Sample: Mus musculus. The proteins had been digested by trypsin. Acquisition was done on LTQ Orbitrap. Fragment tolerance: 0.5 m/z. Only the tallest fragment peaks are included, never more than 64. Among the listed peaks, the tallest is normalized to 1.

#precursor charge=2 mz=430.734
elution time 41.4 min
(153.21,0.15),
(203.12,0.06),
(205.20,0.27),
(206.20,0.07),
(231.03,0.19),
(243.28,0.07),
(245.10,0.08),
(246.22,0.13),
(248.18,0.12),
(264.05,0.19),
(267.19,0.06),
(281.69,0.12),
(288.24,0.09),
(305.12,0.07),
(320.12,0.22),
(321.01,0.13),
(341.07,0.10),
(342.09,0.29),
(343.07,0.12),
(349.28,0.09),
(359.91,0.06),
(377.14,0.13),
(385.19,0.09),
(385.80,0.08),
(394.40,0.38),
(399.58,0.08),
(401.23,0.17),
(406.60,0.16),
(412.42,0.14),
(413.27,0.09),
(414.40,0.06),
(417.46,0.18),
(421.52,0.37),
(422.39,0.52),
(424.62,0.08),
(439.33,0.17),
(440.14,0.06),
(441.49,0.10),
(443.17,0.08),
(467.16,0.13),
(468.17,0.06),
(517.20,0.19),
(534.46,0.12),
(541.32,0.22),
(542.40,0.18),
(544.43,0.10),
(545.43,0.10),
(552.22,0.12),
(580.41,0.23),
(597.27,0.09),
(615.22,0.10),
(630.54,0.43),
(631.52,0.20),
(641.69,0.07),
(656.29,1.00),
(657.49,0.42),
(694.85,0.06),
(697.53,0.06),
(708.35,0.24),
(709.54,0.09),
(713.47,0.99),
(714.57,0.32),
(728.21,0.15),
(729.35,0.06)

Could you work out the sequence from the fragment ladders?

Taking the precursor at m/z 430.734 with its charge of 2+, we get a neutral mass of 859.453 Da.

y series, C-terminal residue first, counted from water plus a proton (19.018):
y? 153.21: +134.19 = a stretch that the mass alone does not identify
y? 394.40: +241.19 = maybe K/Q + L/I; order not shown
y? 541.32: +146.92 = F
y? 656.29: +114.97 = D
y? 713.47: +57.18 = G
MH+ - last y ion: 146.99 = F

b series, reading in from the N-terminus, initial value a proton (1.007):
b2 205.20: +204.19 = maybe F + G, or G + M(+15.99); order not shown
b3 320.12: +114.92 = D
b4 467.16: +147.04 = F
b5 580.41: +113.25 = L/I
b6 708.35: +127.94 = K/Q
Between the last b ion and the whole peptide (MH+ - H2O): 134.10 = a stretch that the mass alone does not identify

What the steps support is FGDFL(K/Q)[134.19]; they leave the rest open. Mass does not tell L from I, so L stands for either.

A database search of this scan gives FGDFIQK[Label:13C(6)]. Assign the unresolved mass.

K[Label:13C(6)] weighs 134.115, for the gap of 134.19.
Its calculated mass is 859.454 Da, and the precursor gives 859.453.

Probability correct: 99%
Fragment ions: y5 (656.29); y6 (713.47); y3 (394.40); precursor-H2O²⁺ (421.52); y6 isotope (714.57); b2 (205.20); b6 (708.35); b5 (580.41); b3 (320.12); y4 (541.32); y1 (153.21); b4 (467.16); b6 isotope (709.54)